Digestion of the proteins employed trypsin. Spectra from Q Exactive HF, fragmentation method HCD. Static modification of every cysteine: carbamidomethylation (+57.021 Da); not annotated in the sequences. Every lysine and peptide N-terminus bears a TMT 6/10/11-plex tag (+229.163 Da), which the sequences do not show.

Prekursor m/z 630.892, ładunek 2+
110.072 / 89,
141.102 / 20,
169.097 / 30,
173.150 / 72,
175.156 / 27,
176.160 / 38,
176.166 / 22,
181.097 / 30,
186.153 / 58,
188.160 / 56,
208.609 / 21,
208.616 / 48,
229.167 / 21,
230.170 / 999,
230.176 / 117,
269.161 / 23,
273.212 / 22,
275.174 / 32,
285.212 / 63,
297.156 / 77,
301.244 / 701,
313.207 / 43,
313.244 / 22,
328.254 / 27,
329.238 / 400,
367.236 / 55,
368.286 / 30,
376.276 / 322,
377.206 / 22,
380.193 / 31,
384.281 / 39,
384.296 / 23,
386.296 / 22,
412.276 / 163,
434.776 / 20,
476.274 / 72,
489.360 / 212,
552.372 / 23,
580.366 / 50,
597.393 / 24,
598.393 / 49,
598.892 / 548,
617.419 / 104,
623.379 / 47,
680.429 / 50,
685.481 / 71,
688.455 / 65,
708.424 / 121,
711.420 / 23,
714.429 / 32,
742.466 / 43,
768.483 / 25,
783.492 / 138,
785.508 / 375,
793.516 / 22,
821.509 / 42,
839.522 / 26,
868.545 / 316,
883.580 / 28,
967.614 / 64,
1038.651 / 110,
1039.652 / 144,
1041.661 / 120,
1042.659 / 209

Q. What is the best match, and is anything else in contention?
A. VM[+15.9949]PAQLK
Probability correct: 0.99

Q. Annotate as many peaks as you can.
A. 376.276 -> y1, 489.360 -> y2, 617.419 -> y3, 688.455 -> y4, 785.508 -> y5, 329.238 -> b1, 476.274 -> b2, 768.483 -> y5-17, 868.545 -> y6-64, 412.276 -> b2-64, 580.366 -> b4-64, 708.424 -> b5-64, 821.509 -> b6-64, 301.244 -> a1, 598.892 -> prec-64^2, 297.156 -> int(PAQ), 230.170 -> tag ion